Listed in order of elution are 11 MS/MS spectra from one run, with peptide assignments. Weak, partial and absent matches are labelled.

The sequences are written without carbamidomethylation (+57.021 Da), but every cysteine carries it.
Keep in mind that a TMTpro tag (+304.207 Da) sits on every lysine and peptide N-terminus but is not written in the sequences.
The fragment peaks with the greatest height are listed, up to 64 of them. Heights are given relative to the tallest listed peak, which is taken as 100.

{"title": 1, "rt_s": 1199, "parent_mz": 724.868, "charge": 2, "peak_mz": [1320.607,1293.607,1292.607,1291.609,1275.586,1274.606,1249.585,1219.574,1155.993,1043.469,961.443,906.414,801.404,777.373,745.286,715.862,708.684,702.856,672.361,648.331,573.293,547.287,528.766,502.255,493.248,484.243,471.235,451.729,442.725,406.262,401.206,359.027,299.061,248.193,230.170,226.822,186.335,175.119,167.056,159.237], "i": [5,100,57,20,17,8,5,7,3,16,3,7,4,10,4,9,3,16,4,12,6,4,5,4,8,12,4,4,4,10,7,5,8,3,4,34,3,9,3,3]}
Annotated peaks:
175.12	y1
406.26	b1
442.73	b5-H2O^2+
451.73	b5^2+
493.25	b6-H2O^2+
502.26	b6^2+
528.77	b7-H2O^2+
547.29	y5
573.29	b8^2+
648.33	y6
672.36	b3
715.86	prec-H2O^2+
777.37	y7
801.40	b4
906.41	y8
1043.47	y9
1274.61	b9
Peptide matches: {"THEQ[Deamidated]TTAAER": "secure"}

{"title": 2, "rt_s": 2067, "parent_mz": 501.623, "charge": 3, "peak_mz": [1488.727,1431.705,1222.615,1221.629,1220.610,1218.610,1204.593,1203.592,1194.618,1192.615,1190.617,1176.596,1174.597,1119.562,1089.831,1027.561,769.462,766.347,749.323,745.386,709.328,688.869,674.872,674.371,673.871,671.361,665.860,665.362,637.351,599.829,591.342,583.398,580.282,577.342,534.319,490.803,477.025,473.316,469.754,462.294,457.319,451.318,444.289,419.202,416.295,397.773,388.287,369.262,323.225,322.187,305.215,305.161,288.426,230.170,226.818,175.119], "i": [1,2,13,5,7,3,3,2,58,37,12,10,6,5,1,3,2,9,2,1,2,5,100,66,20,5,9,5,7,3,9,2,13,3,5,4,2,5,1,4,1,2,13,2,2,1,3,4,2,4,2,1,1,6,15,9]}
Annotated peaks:
175.12	y1
305.16	y2-NH3
305.22	tag ion
322.19	y2
369.26	b1^2+
397.77	b2^2+
419.20	y3-NH3
462.29	b3^2+
490.80	b4^2+
534.32	b5^2+
580.28	y5
591.34	b6^2+
709.33	y6
749.32	y7-NH3
766.35	y7
Peptide matches: {"KGQ[Deamidated]GSNFR": "probable"}

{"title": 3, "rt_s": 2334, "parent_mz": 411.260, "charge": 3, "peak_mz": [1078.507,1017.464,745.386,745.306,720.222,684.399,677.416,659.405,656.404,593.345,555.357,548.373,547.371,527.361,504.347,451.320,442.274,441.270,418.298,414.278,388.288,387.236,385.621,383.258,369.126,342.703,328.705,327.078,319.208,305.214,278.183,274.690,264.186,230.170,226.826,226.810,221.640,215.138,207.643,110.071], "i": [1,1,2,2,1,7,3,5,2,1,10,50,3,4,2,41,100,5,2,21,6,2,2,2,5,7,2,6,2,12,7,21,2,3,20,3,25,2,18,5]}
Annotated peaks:
221.64	y4^2+
278.18	y5^2+
305.21	tag ion
342.70	y6^2+
418.30	b1
442.27	y4
555.36	y5
684.40	y6
Peptide matches: {"LQELGPLR via the M+2 peak": "favoured"}

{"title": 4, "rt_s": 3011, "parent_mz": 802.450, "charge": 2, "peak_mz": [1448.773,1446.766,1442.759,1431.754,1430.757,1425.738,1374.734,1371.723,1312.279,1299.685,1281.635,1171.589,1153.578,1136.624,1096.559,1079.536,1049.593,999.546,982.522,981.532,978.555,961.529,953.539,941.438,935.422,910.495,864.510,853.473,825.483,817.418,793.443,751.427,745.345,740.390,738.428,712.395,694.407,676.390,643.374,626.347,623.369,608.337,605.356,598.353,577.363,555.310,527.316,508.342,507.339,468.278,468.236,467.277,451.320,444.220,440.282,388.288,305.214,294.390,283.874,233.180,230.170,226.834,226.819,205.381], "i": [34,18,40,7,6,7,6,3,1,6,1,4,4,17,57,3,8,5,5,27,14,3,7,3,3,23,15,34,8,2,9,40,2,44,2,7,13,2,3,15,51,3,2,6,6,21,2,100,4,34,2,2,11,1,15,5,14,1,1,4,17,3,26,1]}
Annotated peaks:
305.21	tag ion
440.28	a1
451.32	y1
468.28	b1
508.34	y2
527.32	a2
555.31	b2
598.35	a3
605.36	y3-H2O
608.34	b3-H2O
623.37	y3
626.35	b3
676.39	y4-H2O
694.41	y4
712.40	a4
740.39	b4
751.43	y5
793.44	prec-H2O^2+
825.48	a5
853.47	b5
864.51	y6
910.50	b6
953.54	a7
961.53	y7-NH3
978.56	y7
981.53	b7
1049.59	y8
1079.54	b8-NH3
1096.56	b8
1136.62	y9
1153.58	b9
Peptide matches: {"YSANLGAN[Deamidated]GK": "secure"}

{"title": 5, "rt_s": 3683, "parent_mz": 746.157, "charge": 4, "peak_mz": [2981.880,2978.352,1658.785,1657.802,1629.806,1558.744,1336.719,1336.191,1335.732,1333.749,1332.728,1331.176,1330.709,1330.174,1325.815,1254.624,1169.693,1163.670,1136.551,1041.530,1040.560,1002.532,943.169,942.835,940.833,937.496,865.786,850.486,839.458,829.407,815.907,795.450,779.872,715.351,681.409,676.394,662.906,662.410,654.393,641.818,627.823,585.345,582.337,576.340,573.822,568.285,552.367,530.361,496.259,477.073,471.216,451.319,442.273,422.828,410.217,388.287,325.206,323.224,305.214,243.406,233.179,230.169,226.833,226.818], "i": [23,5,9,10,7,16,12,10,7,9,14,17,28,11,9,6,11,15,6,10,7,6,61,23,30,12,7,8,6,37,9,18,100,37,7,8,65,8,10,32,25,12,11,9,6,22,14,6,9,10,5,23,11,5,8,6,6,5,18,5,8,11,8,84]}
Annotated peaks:
305.21	tag ion
410.22	b5^2+
442.27	y6^3+
451.32	y1
496.26	b7^2+
530.36	internal-PK
552.37	y2
568.29	b9^2+
576.34	b2
641.82	b10^2+
654.39	y6-NH3^2+
662.91	y6^2+
676.39	internal-KNE
681.41	y3
715.35	b11^2+
779.87	b12^2+
795.45	y4
829.41	b13^2+
1558.74	b12
1629.81	a13
1657.80	b13
Peptide matches: {"RN[Deamidated]GGEATSGFFEVPKNETK": "secure"}

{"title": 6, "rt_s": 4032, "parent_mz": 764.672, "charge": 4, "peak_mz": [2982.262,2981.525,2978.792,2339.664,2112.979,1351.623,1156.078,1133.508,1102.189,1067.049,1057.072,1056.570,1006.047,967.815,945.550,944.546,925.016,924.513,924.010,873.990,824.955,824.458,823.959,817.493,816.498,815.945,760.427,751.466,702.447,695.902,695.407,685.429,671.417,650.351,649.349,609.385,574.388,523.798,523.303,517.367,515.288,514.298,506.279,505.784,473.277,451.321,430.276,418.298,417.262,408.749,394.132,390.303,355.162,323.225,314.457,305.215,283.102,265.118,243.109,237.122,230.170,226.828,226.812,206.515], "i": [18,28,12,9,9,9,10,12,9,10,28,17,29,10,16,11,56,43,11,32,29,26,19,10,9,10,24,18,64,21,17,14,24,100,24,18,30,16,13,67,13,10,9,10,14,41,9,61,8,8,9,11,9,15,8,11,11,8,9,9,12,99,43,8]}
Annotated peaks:
305.22	tag ion
390.30	a1
418.30	b1
430.28	y4
517.37	b2
574.39	b3
671.42	y6
685.43	b4-NH3
695.90	y10^2+
702.45	b4
760.43	y11^2+
815.95	y12-NH3^2+
816.50	b5
824.46	y12^2+
824.96	y12^2+ isotope
873.99	y13^2+
924.51	y14^2+
925.02	y14^2+ isotope
944.55	b6
1006.05	y15^2+
1056.57	y16^2+
1057.07	y16^2+ isotope
Peptide matches: {"LVGQNQTYTVQEGDKN[Deamidated]LQAIAR": "outside chance", "LVGQNQTYTVQ[Deamidated]EGDKNLQAIAR": "outside chance"}

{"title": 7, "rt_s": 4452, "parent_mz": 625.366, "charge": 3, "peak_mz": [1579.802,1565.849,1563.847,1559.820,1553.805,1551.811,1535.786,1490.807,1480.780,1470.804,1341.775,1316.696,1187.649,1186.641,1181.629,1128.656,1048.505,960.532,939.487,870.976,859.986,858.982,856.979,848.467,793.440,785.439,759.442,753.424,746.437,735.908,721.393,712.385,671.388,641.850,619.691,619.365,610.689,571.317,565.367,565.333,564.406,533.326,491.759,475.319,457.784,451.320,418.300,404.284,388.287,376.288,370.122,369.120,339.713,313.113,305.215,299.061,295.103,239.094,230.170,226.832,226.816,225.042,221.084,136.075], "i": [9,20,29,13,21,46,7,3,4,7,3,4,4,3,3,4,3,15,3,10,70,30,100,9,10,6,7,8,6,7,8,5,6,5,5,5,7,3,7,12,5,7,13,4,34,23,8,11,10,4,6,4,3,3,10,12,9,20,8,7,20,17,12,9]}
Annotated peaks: -
Peptide matches: no confident match

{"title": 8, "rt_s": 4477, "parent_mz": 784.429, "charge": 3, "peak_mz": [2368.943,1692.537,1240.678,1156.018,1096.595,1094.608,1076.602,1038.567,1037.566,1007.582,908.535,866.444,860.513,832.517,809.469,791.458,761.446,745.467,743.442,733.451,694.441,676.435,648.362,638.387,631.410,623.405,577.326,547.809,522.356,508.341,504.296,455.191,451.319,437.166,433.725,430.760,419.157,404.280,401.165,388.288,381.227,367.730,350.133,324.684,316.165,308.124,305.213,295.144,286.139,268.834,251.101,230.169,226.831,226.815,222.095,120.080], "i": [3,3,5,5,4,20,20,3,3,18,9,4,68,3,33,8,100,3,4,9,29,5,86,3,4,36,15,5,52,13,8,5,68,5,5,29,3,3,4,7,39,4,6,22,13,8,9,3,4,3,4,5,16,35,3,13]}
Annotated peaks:
120.08	imm(F)
251.10	internal-SY
286.14	internal-GEV
305.21	tag ion
308.12	internal-SYG
350.13	internal-YGE
401.17	internal-GEVN[Deamidated]
437.17	internal-SYGE
451.32	y1
455.19	internal-FSYG
522.36	y2
547.81	y8^2+
577.33	b3
623.41	y3
648.36	b4
676.44	y4-H2O
694.44	y4
733.45	a5
743.44	b5-H2O
761.45	b5
791.46	y5-H2O
809.47	y5
832.52	a6
860.51	b6
908.54	y6
1007.58	b7
1076.60	b8-H2O
1094.61	b8
Peptide matches: {"GTNAIVFSYGEVN[Deamidated]ATAK": "secure"}

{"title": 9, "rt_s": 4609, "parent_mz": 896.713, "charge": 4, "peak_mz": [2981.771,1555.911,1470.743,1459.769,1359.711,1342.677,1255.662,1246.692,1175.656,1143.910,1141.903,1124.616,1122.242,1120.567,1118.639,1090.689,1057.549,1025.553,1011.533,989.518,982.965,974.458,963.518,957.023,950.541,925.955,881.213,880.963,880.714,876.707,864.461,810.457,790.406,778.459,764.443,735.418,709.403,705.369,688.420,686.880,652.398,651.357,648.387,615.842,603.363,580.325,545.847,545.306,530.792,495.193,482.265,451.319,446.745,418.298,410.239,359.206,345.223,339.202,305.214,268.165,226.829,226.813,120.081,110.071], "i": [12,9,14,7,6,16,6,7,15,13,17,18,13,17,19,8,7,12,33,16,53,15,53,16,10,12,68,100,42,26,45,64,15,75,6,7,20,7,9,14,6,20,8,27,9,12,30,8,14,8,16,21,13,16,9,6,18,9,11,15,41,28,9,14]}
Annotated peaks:
110.07	imm(H)
120.08	imm(F)
305.21	tag ion
345.22	y3
418.30	b1
495.19	internal-HNQD
545.31	y5
545.85	y7^2+
603.36	y8^2+
648.39	b3
688.42	y10^2+
705.37	y16^3+
735.42	b4
778.46	y12-CH4SO^2+
810.46	y12^2+
864.46	b5
880.71	prec-CH4SO^4+
880.96	prec-CH4SO^4+ isotope
881.21	prec-CH4SO^4+ 2nd isotope
974.46	b13-NH3^2+
982.97	b13^2+
1011.53	b6
1025.55	y16-CH4SO^2+
1057.55	y16^2+
1090.69	y7
1124.62	b7
1342.68	b8
1470.74	b9
1555.91	y12-CH4SO
Peptide matches: {"ITESEFLW[Dioxidation]QHNQDPM[Oxidation]AVDKLAEGIR": "probable"}

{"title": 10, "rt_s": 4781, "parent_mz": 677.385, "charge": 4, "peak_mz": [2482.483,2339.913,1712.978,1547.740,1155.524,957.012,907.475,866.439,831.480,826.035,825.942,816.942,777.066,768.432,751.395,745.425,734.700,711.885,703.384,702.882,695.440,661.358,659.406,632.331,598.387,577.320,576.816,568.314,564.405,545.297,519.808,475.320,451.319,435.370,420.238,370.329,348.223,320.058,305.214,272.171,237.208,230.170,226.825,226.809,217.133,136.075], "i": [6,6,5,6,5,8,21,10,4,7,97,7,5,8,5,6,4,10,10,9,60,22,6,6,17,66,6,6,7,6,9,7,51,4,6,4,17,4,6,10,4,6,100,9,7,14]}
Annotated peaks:
136.08	imm(Y)
305.21	tag ion
348.22	y3^2+
420.24	b1
451.32	y1
519.81	b4^2+
568.31	b5-H2O^2+
577.32	b5^2+
598.39	y2
661.36	b7^2+
695.44	y3
702.88	b8-H2O^2+
703.38	b8-H2O^2+ isotope
711.89	b8^2+
768.43	b9^2+
816.94	b10-H2O^2+
825.94	b10^2+
907.48	b11^2+
957.01	b12^2+
Peptide matches: {"DQ[Deamidated]GKDPATLDYVVPFK": "probable"}

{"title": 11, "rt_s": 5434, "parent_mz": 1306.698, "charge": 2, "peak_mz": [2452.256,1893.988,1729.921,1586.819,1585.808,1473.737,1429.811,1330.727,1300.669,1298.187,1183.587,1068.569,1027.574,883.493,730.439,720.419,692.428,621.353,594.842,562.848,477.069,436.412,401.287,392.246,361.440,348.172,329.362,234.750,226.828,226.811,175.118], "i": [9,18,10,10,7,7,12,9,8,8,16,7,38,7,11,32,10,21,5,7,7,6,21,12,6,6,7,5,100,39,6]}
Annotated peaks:
175.12	y1
392.25	b1
401.29	y3
621.35	b3
692.43	a4
720.42	b4
730.44	y6
883.49	b5
1027.57	y9
1068.57	b7
1183.59	b8
1298.19	prec-NH3^2+
1330.73	y11
1429.81	y12
1585.81	b11
1586.82	b11 isotope
1729.92	y15
Peptide matches: {"STQVYGQDVW[Trp->Kynurenin]LPAETLDLIR": "probable"}

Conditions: Digestion was done with trypsin. Analysis was carried out on Orbitrap Fusion Lumos.